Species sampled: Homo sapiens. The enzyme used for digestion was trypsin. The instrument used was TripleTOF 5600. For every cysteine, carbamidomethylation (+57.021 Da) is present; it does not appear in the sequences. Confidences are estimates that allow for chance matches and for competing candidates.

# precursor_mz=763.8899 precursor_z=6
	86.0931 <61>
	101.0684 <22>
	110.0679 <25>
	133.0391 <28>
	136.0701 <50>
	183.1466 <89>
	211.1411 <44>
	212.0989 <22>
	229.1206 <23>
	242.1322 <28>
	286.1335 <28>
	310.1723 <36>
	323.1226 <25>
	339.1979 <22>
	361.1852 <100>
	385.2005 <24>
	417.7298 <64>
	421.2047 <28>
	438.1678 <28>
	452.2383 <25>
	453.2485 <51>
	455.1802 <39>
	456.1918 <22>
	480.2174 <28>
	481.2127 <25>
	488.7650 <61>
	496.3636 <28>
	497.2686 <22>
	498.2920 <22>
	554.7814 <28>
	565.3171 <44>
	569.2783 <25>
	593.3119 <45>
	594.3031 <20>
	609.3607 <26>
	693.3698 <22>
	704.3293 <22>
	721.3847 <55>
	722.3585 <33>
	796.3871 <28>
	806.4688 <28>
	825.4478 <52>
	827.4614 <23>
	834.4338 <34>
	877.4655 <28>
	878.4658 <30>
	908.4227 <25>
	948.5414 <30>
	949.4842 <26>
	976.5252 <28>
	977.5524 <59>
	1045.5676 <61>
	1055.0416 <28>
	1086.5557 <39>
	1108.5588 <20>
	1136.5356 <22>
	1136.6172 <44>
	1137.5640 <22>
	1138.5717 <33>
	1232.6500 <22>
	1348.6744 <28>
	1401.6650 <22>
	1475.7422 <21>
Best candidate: ERGHLQIAACPNQDPLQGTTGLIPLLGIDVWEHAYYLQYK [uncertain, 60%] or anything else [uncertain, 40%]
Neutral mass: 4577.296 Da
Matched peaks: 86.0931 immonium L/I; 110.0679 immonium H; 310.1723 y2; 339.1979 internal PLQ; 361.1852 b6++; 417.7298 b7++; 421.2047 y3-NH3; 453.2485 b8++; 488.7650 b9++; 497.2686 internal PLQGT; 565.3171 a5; 593.3119 b5; 609.3607 internal PLLGID; 693.3698 a6; 704.3293 b6-NH3; 721.3847 b6; 949.4842 y15++; 976.5252 b9; 1108.5588 a10; 1136.5356 b10; 1475.7422 b13